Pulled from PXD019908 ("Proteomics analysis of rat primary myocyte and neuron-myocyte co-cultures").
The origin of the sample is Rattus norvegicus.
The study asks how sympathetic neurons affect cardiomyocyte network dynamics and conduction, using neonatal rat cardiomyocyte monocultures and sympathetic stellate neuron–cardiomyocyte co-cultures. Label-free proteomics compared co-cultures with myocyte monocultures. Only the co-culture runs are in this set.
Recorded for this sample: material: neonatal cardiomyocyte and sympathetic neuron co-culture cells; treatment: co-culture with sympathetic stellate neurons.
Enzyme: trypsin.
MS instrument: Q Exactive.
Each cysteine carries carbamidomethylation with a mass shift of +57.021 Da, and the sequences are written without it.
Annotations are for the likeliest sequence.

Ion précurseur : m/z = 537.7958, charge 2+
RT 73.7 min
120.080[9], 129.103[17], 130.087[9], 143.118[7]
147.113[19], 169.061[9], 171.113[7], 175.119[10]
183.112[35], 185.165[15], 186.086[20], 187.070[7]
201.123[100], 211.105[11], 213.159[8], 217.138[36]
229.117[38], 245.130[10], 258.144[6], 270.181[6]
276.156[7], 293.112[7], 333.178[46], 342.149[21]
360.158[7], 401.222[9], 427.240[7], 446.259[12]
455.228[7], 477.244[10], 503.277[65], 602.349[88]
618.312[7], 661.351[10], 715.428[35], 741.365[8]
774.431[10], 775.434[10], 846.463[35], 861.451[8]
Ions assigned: y1 +K (147.113); y2 +E (276.156); y3 +G (333.178); y4 +I (446.259); y5 +G (503.277); y6 +V (602.349); y7 +I (715.428); y8 +M (846.463); b2 +EV (229.117); b3 +M (360.158); y1-H2O (129.103); y1-NH3 (130.087); y2-H2O (258.144); b2-H2O (211.105); b3-H2O (342.149); b4-H2O (455.228); a2 (201.123); internal GI-CO (143.118); internal GE-H2O (169.061); internal GI (171.113); internal IV-CO (185.165); internal GE (187.070); internal IV (213.159); internal MI-CO (217.138); internal MI (245.130); internal IVG (270.181); internal MIVG (401.222)
Leading candidate: EVMIVGIGEK
Confidence: 0.99
Close rivals: -
Formula: C47H83N11O15S
Calculated monoisotopic mass: 1073.5791 Da
Mass error: -1.9 ppm
Share of listed intensity explained: 81%
Stretches of unproven order: E1-V2